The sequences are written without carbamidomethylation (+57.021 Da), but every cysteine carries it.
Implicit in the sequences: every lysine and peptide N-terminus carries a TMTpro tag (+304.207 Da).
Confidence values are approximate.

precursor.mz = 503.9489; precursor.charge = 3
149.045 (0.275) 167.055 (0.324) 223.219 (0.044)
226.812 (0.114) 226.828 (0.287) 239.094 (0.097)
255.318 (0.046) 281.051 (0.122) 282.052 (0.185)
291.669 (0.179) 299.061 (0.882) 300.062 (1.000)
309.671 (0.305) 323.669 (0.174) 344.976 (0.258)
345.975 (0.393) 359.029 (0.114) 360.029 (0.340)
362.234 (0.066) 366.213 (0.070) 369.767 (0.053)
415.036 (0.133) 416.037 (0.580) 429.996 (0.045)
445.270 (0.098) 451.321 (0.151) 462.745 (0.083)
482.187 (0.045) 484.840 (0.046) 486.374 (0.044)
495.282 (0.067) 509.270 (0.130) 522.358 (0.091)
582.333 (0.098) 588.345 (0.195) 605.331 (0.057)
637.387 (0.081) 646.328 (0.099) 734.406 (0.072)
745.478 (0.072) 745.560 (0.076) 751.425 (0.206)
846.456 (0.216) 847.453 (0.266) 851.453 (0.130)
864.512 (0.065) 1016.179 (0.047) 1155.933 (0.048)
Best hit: GM[Oxidation]HLNDAK
Probability: 90%
Calculated monoisotopic mass: 1508.8266 Da
Precursor error: -1.2 ppm
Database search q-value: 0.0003
Order not shown by the fragments: none
Annotation:
323.669 b3²⁺
362.234 b1
445.270 b2-CH4SO
451.321 y1
509.270 b2
522.358 y2
582.333 b3-CH4SO
637.387 y3
646.328 b3
734.406 y4-NH3
751.425 y4
864.512 y5

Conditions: Protein cleavage by trypsin. MS instrument: Orbitrap Fusion Lumos.